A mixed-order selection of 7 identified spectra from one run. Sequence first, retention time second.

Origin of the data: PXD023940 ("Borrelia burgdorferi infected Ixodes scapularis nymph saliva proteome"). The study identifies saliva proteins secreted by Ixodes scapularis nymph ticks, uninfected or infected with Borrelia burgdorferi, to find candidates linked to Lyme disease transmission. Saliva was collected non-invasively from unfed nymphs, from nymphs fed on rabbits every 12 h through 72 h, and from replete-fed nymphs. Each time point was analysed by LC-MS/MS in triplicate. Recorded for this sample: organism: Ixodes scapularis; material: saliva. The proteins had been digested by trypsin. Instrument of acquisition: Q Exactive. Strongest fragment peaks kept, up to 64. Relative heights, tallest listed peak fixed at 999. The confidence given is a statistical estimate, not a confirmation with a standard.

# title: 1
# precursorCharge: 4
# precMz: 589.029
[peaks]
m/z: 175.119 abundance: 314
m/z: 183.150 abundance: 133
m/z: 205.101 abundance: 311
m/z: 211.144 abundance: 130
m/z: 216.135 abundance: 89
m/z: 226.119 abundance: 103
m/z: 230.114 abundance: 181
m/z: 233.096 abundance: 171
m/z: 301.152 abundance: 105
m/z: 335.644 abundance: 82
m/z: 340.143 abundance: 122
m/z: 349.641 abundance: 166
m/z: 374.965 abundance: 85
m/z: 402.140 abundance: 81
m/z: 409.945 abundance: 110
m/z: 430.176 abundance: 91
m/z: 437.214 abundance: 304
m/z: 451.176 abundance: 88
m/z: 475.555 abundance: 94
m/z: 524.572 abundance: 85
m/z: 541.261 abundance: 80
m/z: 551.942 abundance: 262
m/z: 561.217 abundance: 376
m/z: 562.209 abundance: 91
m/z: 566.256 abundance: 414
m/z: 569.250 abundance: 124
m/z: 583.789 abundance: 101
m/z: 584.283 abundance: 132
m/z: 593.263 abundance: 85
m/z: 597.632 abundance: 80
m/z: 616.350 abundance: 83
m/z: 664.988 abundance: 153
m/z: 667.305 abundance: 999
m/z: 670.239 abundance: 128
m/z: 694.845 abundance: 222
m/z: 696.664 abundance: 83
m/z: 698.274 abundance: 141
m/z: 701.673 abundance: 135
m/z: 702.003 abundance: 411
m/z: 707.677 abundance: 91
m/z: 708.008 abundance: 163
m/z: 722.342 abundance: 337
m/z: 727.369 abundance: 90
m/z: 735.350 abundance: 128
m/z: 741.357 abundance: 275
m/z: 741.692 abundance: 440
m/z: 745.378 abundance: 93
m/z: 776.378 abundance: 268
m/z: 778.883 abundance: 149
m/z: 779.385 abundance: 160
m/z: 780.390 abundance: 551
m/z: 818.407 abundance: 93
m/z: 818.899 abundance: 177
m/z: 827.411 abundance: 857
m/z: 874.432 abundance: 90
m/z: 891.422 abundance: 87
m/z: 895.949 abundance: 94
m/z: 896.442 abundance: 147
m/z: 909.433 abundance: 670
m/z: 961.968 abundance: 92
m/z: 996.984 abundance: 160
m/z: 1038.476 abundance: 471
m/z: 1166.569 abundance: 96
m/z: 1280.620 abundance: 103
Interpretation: MTQAMHPLYNKEELTEFDR
Assignment confidence: confident
Fragment matches:
y1	175.119
int PL-CO	183.150
a2	205.101
int PL	211.144
int TQ	230.114
b2	233.096
int TQA	301.152
int AMH	340.143
y3	437.214
y13^3+	551.942
y4	566.256
y9^2+	583.789
y14^3+	597.632
int PLYNK	616.350
y16^3+	664.988
y5	667.305
y17^3+	707.677
y17^3+ M+1	708.008
y11^2+	722.342
y18^3+	741.357
y18^3+ M+1	741.692
y12^2+	778.883
y12^2+ M+1	779.385
y6	780.390
y13-H2O^2+	818.407
y13-NH3^2+	818.899
y13^2+	827.411
y7-H2O	891.422
y7	909.433
y16^2+	996.984
y8	1038.476
y9	1166.569
y10	1280.620
Eluted at 67.3 min

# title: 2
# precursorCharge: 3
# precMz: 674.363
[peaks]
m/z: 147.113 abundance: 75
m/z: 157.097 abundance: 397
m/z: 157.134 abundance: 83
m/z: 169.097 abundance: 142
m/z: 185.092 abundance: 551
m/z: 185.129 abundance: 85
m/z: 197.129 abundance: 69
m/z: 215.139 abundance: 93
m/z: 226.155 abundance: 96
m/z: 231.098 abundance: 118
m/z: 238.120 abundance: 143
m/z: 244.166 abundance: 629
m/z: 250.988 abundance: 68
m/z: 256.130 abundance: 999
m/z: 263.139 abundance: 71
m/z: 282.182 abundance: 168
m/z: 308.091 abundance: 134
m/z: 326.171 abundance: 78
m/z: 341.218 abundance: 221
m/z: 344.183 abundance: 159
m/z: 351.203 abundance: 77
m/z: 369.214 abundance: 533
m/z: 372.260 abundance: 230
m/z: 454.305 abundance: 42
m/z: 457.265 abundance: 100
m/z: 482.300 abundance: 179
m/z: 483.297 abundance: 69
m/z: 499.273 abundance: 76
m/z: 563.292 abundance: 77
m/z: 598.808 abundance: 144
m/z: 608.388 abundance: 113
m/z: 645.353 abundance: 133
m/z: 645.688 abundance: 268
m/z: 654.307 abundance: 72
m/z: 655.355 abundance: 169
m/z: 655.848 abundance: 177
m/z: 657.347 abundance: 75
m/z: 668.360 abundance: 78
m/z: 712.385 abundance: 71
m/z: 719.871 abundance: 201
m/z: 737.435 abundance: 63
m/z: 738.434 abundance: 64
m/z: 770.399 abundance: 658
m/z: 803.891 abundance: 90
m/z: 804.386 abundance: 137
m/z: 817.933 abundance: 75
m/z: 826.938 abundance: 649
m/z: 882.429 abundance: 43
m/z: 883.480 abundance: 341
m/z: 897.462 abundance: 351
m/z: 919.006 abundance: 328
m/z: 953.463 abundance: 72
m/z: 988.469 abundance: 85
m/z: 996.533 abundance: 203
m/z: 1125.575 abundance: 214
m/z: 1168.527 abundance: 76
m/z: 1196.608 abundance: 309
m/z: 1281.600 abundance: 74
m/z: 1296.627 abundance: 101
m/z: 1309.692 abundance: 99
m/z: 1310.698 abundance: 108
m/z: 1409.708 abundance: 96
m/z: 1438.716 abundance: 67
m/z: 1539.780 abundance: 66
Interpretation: SPALLTELAEVC[Carbamidomethyl]EHVKPK
Assignment confidence: confident
Fragment matches:
y1	147.113
a2	157.097
int AL-CO	157.134
int PA	169.097
b2	185.092
int AL	185.129
int LT-H2O	197.129
int LT	215.139
y2-H2O	226.155
int TE	231.098
b3-H2O	238.120
y2	244.166
b3	256.130
int PAL	282.182
int LTE-H2O	326.171
a4	341.218
int LTE	344.183
b4-H2O	351.203
b4	369.214
y3	372.260
y4-NH3	454.305
int LLTE	457.265
b5	482.300
y9^2+	563.292
y10^2+	598.808
y5	608.388
y17^3+	645.353
y17^3+ M+1	645.688
y11^2+	655.355
prec-H2O^3+	668.360
b7	712.385
y12^2+	719.871
y6	737.435
y13^2+	770.399
y14-H2O^2+	817.933
y14^2+	826.938
y15^2+	883.480
y7	897.462
y16^2+	919.006
y8	996.533
y9	1125.575
y10	1196.608
y11	1309.692
y11 M+1	1310.698
y13	1539.780
Eluted at 88.2 min

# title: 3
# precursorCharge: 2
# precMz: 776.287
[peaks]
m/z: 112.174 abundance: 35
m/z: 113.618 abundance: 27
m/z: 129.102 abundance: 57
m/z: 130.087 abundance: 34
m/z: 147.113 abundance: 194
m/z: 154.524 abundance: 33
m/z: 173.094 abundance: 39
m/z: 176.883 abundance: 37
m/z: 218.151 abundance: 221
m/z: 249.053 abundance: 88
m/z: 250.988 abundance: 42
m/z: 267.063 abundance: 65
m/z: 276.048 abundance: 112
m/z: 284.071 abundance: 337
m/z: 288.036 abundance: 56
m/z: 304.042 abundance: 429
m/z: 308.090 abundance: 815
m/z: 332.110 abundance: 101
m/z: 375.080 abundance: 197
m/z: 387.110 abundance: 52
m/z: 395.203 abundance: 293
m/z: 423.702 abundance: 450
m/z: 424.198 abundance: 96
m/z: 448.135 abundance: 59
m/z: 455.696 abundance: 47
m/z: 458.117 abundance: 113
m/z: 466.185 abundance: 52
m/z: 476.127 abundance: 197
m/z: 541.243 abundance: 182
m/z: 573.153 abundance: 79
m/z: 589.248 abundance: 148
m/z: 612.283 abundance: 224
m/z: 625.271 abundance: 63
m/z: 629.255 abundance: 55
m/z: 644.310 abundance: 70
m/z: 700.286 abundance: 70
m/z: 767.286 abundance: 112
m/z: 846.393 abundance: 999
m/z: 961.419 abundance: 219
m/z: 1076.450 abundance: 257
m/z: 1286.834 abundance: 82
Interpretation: C[Pyro-carbamidomethyl]C[Carbamidomethyl]ATDDPHAC[Carbamidomethyl]YAK
Assignment confidence: probable
Fragment matches:
y1-H2O	129.102
y1-NH3	130.087
y1	147.113
int AT	173.094
y2	218.151
a2	276.048
b2	304.042
int TDD	332.110
b3	375.080
y7^2+	423.702
a4	448.135
b4-H2O	458.117
int PHAC[Carbamidomethyl]	466.185
b4	476.127
y4	541.243
y10^2+	589.248
y5	612.283
int PHAC[Carbamidomethyl]Y	629.255
int PHAC[Carbamidomethyl]YA	700.286
prec-H2O^2+	767.286
y7	846.393
y8	961.419
y9	1076.450
Eluted at 42.8 min

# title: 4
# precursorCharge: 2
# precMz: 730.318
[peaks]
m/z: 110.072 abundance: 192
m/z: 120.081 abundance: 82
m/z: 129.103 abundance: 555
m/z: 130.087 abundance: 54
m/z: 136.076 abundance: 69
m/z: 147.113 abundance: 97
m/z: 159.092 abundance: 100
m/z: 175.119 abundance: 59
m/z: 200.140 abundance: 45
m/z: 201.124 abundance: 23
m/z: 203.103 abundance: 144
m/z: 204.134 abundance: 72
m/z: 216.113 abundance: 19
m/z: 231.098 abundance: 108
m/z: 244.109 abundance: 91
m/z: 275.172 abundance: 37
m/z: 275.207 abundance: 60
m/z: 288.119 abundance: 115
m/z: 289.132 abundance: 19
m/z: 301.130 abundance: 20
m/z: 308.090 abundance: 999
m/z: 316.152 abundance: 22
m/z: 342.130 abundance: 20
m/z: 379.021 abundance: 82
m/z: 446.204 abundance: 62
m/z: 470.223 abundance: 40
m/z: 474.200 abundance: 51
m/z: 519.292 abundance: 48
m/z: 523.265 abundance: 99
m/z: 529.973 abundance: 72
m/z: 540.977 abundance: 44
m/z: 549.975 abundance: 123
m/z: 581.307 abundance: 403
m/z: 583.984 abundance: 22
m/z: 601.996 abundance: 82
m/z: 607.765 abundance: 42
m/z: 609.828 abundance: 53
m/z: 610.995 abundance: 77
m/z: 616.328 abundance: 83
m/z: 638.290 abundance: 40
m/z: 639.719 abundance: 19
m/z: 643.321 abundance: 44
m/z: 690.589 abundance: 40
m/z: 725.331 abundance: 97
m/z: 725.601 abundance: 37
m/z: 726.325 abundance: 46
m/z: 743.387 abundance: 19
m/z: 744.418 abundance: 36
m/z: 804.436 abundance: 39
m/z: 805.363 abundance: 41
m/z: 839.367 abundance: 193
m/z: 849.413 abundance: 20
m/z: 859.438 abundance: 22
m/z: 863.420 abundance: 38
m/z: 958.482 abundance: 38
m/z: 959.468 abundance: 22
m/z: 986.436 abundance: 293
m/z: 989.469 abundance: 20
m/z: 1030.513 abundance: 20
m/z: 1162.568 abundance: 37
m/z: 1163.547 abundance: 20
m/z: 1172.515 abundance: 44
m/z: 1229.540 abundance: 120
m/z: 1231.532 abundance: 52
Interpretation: TEGWFNSN[Deamidated]GQYR
Assignment confidence: confident
Fragment matches:
Imm-F	120.081
Imm-Y	136.076
Imm-W	159.092
y1	175.119
a2	203.103
b2	231.098
b3	288.119
a4	446.204
b4	474.200
y4	523.265
y5	638.290
y6	725.331
y7	839.367
y8	986.436
y9	1172.515
y10	1229.540
Eluted at 68.7 min

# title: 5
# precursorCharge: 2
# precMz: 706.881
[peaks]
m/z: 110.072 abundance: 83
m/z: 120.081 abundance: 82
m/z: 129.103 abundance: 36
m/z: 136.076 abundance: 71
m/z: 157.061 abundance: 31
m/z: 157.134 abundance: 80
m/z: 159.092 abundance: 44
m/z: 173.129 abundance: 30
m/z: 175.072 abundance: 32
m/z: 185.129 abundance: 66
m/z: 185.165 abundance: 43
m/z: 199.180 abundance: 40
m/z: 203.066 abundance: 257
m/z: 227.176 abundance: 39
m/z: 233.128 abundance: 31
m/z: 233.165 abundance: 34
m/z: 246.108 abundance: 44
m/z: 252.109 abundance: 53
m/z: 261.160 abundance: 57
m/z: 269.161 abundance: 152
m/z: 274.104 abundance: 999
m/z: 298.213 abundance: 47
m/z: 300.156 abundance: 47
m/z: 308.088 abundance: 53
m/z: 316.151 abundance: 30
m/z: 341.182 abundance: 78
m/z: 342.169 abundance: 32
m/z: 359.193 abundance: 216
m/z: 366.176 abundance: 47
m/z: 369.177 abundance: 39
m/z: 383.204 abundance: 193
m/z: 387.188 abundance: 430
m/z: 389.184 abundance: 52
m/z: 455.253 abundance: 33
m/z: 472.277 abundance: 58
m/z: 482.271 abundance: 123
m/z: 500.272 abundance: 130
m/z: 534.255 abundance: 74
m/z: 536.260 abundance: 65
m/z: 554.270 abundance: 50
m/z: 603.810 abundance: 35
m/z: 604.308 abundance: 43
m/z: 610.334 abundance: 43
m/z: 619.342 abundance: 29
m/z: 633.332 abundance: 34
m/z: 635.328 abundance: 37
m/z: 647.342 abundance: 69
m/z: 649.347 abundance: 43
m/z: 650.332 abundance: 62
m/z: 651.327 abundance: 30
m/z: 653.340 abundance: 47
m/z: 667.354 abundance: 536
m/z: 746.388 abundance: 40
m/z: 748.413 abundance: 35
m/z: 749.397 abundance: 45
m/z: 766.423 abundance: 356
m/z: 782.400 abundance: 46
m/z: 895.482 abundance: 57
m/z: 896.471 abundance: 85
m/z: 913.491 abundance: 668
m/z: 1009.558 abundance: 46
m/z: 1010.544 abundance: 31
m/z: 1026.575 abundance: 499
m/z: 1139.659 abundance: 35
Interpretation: SN[Deamidated]AILFVGQVNHL
Assignment confidence: confident
Fragment matches:
Imm-H	110.072
Imm-F	120.081
int AI-CO	157.134
a2	175.072
int AI	185.129
int IL-CO	199.180
b2	203.066
int IL	227.176
int LF-CO	233.165
a3	246.108
int NH	252.109
int LF	261.160
y2	269.161
b3	274.104
int AIL	298.213
int N[Deamidated]AI	300.156
a4	359.193
y3-NH3	366.176
b4-H2O	369.177
y3	383.204
b4	387.188
a5	472.277
y4	482.271
b5	500.272
y5	610.334
a6	619.342
b6	647.342
y6-NH3	650.332
y6	667.354
y7-NH3	749.397
y7	766.423
y8-NH3	896.471
y8	913.491
y9-NH3	1009.558
y9	1026.575
y10	1139.659
Eluted at 90.2 min

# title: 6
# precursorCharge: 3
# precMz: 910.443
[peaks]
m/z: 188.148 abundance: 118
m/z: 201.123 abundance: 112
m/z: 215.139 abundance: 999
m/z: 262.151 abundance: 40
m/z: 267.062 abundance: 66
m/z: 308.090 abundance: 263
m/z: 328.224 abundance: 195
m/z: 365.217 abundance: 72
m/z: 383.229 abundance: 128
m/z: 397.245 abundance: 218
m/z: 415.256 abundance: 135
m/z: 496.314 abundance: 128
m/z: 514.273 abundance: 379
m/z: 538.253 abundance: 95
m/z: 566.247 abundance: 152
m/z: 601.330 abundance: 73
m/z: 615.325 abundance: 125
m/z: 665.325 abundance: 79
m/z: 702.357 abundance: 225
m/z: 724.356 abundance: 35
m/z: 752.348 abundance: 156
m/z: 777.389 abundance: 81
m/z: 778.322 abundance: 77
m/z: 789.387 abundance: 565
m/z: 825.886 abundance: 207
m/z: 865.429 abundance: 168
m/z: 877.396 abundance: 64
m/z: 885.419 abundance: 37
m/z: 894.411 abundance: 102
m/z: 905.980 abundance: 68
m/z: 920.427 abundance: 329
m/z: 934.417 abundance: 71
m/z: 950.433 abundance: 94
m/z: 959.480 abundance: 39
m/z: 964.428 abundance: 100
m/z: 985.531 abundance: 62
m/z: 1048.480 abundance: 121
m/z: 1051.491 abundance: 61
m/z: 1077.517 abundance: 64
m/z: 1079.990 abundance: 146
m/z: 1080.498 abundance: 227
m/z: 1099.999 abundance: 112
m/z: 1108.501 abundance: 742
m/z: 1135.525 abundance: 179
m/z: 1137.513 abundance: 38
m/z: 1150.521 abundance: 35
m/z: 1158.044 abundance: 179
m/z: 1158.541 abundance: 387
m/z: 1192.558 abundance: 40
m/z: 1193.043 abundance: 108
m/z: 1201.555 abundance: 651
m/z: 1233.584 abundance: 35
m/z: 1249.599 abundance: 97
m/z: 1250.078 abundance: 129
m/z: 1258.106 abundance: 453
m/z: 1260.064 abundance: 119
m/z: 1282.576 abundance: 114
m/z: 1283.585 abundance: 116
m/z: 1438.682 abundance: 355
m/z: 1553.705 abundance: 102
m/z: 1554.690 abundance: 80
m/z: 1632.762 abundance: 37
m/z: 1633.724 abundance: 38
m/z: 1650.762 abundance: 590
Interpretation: TLLSVGGWQHPN[Deamidated]GVFSQMSSTPQNR
Assignment confidence: confident
Fragment matches:
int LS	201.123
b2	215.139
b3	328.224
b4-H2O	397.245
b4	415.256
b5-H2O	496.314
y4	514.273
y5	615.325
y6	702.357
y7	789.387
y15^2+	825.886
y16-H2O^2+	885.419
y16^2+	894.411
y8	920.427
y9	1048.480
y18^2+	1051.491
y19^2+	1079.990
y19^2+ M+1	1080.498
b21-NH3^2+	1099.999
y20^2+	1108.501
y10	1135.525
y21^2+	1158.044
y21^2+ M+1	1158.541
y22-H2O^2+	1192.558
y22-NH3^2+	1193.043
y22^2+	1201.555
y23-NH3^2+	1249.599
y23^2+	1258.106
y11	1282.576
y11 M+1	1283.585
y13	1438.682
y14	1553.705
y15-H2O	1632.762
y15-NH3	1633.724
y15	1650.762
Eluted at 86.0 min

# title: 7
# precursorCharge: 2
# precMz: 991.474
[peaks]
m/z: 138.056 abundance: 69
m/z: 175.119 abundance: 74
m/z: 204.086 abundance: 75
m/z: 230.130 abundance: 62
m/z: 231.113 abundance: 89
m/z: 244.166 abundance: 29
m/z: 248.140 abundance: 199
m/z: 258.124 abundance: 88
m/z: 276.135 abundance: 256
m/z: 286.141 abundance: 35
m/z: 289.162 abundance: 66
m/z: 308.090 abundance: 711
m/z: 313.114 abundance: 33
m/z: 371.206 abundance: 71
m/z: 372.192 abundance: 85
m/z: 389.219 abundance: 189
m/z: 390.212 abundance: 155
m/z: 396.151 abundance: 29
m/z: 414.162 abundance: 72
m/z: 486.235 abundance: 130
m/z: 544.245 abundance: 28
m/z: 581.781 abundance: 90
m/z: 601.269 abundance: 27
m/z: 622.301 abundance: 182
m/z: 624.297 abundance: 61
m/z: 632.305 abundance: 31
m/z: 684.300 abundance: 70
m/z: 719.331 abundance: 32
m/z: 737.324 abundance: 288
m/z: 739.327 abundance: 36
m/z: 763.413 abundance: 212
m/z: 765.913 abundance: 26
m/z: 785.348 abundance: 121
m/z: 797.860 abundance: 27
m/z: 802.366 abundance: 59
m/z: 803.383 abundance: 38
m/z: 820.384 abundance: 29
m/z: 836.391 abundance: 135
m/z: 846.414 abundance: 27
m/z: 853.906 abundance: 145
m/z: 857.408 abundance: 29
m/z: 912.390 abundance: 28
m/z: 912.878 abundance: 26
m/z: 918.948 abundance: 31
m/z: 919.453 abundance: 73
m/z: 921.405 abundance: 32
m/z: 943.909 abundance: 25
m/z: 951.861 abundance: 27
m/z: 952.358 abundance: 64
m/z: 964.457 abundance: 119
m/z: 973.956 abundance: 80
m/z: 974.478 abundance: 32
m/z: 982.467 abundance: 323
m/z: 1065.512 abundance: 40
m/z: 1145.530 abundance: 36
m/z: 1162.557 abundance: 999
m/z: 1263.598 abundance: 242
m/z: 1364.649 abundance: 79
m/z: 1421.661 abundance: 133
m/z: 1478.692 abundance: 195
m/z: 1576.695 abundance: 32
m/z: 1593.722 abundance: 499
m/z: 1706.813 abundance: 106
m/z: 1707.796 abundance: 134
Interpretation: QFLN[Deamidated]GGTTPTQVDTMTNR
Assignment confidence: probable
Fragment matches:
y1	175.119
a2	248.140
b2-H2O	258.124
b2	276.135
int LN[Deamidated]G	286.141
y2	289.162
b3-H2O	371.206
b3-NH3	372.192
b3	389.219
y3	390.212
b4-H2O	486.235
b5-NH3	544.245
y10^2+	581.781
b6-NH3	601.269
y5	622.301
y11^2+	632.305
b7	719.331
y6	737.324
b8-H2O	802.366
b8	820.384
y7	836.391
y16^2+	853.906
y8	964.457
prec-H2O^2+	982.467
y9	1065.512
y10-NH3	1145.530
y10	1162.557
y11	1263.598
y12	1364.649
y13	1421.661
y14	1478.692
y15-NH3	1576.695
y15	1593.722
y16	1706.813
Eluted at 67.2 min